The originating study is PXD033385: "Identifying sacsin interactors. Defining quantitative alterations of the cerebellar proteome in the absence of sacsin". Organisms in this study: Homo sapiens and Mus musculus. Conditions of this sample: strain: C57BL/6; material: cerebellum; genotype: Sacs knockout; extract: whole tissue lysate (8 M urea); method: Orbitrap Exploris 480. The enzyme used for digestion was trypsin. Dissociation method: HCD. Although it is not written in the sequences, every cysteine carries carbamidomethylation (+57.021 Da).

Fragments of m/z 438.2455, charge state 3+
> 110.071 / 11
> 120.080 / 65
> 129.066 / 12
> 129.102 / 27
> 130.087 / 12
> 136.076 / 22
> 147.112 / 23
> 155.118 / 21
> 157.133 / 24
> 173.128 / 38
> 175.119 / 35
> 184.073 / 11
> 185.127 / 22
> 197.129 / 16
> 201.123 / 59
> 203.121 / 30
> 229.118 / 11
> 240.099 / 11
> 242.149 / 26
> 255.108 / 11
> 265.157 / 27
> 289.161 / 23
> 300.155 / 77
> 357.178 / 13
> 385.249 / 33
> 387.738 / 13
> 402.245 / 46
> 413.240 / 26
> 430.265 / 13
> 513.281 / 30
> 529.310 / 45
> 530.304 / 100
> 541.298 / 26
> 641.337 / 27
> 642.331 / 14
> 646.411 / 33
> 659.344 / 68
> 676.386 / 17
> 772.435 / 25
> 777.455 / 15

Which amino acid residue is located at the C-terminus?
Arginine (R)

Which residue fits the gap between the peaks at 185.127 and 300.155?
Measured gap 115.028 versus residue mass 115.027: a match to aspartate (D).

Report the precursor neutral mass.
The value is 1311.715 Da, the product of (m/z − 1.00728) and 3.

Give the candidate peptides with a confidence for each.
LADIQIEQLNR 99%

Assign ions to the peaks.
175.119 [y1], 289.161 [y2], 402.245 [y3], 530.304 [y4], 659.344 [y5], 772.435 [y6], 185.127 [b2], 300.155 [b3], 413.240 [b4], 541.298 [b5], 513.281 [y4-NH3], 641.337 [y5-H2O], 642.331 [y5-NH3], 157.133 [a2], 201.123 [int(DI-CO)], 229.118 [int(DI)], 242.149 [int(IQ)], 357.178 [int(DIQ)]

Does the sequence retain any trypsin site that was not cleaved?
Count: 0.

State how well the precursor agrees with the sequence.
The m/z should be 438.2455 in theory, so the error is 0.0 ppm.